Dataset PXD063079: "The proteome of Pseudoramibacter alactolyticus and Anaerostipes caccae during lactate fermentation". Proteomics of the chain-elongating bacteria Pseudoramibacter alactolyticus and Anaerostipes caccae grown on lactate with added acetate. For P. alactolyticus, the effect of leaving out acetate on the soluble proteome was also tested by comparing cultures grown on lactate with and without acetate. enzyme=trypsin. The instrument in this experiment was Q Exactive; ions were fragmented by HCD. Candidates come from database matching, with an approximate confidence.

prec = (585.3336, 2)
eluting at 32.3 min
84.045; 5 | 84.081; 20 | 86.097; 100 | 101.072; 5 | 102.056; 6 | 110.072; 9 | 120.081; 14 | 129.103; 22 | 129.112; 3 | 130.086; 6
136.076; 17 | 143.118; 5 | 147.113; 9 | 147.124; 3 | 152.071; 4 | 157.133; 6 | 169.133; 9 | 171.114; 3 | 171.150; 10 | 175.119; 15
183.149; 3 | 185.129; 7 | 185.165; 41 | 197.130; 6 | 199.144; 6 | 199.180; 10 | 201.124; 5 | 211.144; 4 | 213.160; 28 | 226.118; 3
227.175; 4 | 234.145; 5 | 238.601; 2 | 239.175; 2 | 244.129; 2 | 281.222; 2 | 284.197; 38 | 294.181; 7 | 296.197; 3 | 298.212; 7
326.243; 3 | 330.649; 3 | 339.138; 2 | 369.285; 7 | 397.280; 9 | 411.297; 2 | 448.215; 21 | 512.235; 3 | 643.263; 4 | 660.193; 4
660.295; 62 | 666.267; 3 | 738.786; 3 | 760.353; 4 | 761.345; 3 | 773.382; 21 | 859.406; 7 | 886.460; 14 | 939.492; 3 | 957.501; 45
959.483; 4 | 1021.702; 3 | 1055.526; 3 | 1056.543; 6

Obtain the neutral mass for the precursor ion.
1168.653 Da, where the mass equals 2 times (m/z − 1.00728).

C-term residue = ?
Arginine (R)

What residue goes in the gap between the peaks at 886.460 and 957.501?
Observed difference: 71.041. Matching residue: alanine (A). Residue mass: 71.037.

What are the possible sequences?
{"IVALLPDTGDR": "near certain"}

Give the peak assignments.
86.097: L/I immonium, 129.112: R immonium, 143.118: VA-CO internal, 157.133: AL-CO internal, 171.114: VA internal, 175.119: y1+, 183.149: LP-CO internal, 185.129: AL internal, 185.165: a2+, 199.180: LL-CO internal, 211.144: LP internal, 213.160: b2+, 227.175: LL internal, 284.197: b3+, 298.212: ALL internal, 330.649: y6++, 369.285: a4+, 397.280: b4+, 448.215: y4+, 643.263: y6-NH3+, 660.295: y6+, 773.382: y7+, 886.460: y8+, 939.492: y9-H2O+, 957.501: y9+

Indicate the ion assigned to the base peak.
Peak at m/z 86.097, assigned L/I immonium: the immonium ion of leucine or isoleucine.